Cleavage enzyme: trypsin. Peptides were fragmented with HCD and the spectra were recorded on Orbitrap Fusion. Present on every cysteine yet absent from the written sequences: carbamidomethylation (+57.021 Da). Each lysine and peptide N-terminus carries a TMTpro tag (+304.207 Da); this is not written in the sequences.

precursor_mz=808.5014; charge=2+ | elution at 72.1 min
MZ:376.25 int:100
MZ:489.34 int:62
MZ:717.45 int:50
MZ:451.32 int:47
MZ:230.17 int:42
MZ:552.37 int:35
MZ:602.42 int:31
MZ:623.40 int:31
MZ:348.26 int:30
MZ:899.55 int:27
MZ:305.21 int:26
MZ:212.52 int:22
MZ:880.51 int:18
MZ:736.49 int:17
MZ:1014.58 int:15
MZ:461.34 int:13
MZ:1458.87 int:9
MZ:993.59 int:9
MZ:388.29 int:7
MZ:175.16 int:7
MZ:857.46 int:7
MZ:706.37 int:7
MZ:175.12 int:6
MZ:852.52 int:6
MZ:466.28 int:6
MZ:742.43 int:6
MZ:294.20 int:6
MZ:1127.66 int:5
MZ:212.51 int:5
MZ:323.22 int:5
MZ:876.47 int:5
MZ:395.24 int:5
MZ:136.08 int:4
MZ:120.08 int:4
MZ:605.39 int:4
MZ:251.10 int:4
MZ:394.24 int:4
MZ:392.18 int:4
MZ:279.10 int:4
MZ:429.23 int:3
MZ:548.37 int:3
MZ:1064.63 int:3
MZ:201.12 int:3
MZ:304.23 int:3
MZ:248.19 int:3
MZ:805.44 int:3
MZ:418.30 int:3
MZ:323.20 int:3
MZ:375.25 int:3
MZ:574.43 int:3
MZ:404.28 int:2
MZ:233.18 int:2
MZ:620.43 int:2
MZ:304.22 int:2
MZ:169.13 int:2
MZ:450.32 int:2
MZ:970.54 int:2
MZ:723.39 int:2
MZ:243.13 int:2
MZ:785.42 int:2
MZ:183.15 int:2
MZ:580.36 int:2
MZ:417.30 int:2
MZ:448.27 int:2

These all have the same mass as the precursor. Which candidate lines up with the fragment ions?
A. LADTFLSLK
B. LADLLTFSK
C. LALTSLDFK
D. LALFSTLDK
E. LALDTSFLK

E (LALDTSFLK). Number of matched b and y ions: 4 for A, 6 for B, 6 for C, 6 for D and 8 for E.

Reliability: 90%
Labelled peaks: 489.34 (b2); 717.45 (b4); 451.32 (y1); 602.42 (b3); 899.55 (y5); 305.21 (cleaved tag); 1014.58 (y6); 461.34 (a2); 1127.66 (y7); 120.08 (immonium F); 418.30 (b1); 574.43 (a3)